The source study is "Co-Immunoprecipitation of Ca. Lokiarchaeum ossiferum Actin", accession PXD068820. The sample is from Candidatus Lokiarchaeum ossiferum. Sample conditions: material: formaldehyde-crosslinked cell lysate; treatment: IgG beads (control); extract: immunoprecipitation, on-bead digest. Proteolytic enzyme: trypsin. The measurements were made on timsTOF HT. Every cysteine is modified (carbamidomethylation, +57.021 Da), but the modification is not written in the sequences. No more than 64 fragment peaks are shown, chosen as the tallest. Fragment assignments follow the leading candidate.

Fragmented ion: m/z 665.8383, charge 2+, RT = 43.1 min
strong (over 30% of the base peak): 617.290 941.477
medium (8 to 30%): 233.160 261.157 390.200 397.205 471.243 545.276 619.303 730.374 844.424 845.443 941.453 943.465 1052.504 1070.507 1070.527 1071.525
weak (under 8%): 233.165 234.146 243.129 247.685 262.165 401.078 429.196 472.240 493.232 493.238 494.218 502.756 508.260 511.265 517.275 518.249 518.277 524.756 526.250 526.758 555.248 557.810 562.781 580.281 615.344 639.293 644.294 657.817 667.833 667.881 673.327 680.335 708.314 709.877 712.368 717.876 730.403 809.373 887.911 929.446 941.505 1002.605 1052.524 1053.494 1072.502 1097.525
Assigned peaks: a2 at 233.165; y2 at 234.146; b2 at 261.157; b3 at 390.200; y3 at 397.205; y8²⁺ at 471.243; y9-H2O²⁺ at 526.758; y5 at 617.290; y6-H2O at 712.368; y6 at 730.374; y7 at 844.424; y8 at 941.477; y9-H2O at 1052.504; y9-NH3 at 1053.494; y9 at 1070.507; b9 at 1097.525
Putative IDs:
  FIEPNLGYYSK [firm, 99%]
Mods: none | Theoretical neutral mass: 1329.6605 Da | Precursor mass error: +1.2 ppm | Backbone bonds with an ion: 7 of 10 | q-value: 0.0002 | Protein: CR-type domain-containing protein (NEF87_000991, A0ABY6HMQ9) | Organism: Candidatus Lokiarchaeum | Order not fixed by the main ion series: F1-I2, G7-Y8, S10-K11